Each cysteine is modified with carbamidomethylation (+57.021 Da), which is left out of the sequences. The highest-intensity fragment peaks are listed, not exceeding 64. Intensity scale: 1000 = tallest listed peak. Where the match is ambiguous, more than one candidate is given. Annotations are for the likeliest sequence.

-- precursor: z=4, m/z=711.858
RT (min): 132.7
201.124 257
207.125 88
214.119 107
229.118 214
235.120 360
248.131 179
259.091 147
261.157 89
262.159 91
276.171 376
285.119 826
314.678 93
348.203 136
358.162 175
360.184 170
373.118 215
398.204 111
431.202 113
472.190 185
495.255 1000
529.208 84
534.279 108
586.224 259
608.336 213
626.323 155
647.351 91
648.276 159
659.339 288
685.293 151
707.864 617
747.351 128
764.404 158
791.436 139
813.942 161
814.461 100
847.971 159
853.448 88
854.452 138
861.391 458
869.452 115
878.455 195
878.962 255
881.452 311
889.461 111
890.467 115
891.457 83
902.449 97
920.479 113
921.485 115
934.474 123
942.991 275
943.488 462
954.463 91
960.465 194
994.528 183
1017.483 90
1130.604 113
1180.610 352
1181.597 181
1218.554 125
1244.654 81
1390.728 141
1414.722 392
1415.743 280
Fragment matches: 495.255 y4 | 285.119 y2 | 707.864 y11²⁺ | 943.488 y15²⁺ 13C | 861.391 b7 | 1414.722 y11 | 276.171 b2 | 235.120 internal PH | 1180.610 y9 | 881.452 y7 | 659.339 y10²⁺ | 942.991 y15²⁺ | 586.224 internal PDCVN | 201.124 internal LS | 878.962 y14²⁺ 13C | 373.118 internal PDC | 229.118 internal VE | 608.336 y5 | 878.455 y14²⁺ | 960.465 b8 | 994.528 y8 | 248.131 y4²⁺ | 358.162 internal VEE | 813.942 y13²⁺ | 648.276 b5 | 764.404 y12²⁺ | 685.293 internal PDCVNV | 259.091 internal EE | 348.203 internal LPH | 747.351 b6 | 1218.554 b10 | 869.452 y14-H2O²⁺ | 431.202 b7²⁺ | 398.204 y3 | 534.279 internal LPHW | 214.119 internal VN | 1017.483 b17-NH3²⁺ | 207.125 internal PH-CO
Top candidate: FKPDCVNVEEVLPHWLSWLPLHE
Certainty: almost certain, 99%
Calculated monoisotopic mass: 2843.4105 Da
Measured neutral mass: 2843.403 Da

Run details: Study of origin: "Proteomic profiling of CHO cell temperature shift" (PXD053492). This sample is of Cricetulus griseus origin. Sample details: strain: CHO-K1 (monoclonal antibody producing); material: cells; medium: SFM-II; treatment: 37 °C (no shift). Proteolysis was carried out with trypsin. Instrument: Orbitrap Eclipse, HCD.